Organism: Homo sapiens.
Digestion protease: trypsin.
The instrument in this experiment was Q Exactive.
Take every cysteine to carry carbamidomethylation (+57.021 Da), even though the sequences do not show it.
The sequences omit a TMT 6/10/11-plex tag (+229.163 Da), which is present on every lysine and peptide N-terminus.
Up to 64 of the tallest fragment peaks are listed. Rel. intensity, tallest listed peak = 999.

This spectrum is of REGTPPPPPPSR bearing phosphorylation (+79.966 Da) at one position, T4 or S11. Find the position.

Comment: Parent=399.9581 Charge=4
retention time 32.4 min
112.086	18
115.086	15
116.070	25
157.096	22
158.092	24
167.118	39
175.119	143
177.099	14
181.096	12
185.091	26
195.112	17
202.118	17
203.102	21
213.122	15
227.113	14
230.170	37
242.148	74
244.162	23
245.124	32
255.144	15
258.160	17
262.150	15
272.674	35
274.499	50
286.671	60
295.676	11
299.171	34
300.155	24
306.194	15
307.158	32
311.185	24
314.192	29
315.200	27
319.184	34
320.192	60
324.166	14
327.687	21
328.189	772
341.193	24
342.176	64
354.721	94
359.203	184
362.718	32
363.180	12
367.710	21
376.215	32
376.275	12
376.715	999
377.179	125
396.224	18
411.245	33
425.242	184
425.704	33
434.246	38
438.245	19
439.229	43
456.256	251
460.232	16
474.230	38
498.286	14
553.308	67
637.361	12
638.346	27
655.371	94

Position of the modification: T4. Written out: REGT(+79.97)PPPPPPSR. Looking at y(3) at 359.203, b(4)^2+ at 377.179 and y(4) at 456.256, the match is with T4, not with S11.

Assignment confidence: confident, 99%
Peak identities: [(175.119, "y(1)"), (262.150, "y(2)"), (359.203, "y(3)"), (456.256, "y(4)"), (553.308, "y(5)"), (258.160, "b(2)^2+"), (286.671, "b(3)^2+"), (377.179, "b(4)^2+"), (425.704, "b(5)^2+"), (474.230, "b(6)^2+"), (158.092, "y(1)-17"), (245.124, "y(2)-17"), (341.193, "y(3)-18"), (342.176, "y(3)-17"), (438.245, "y(4)-18"), (439.229, "y(4)-17"), (498.286, "b(2)-17"), (655.371, "b(4)-98"), (328.189, "b(4)-98^2+"), (376.715, "b(5)-98^2+"), (425.242, "b(6)-98^2+"), (157.096, "int PS-28"), (167.118, "int PP-28"), (185.091, "int PS"), (195.112, "int PP"), (112.086, "imm. R-17"), (230.170, "intact tag")]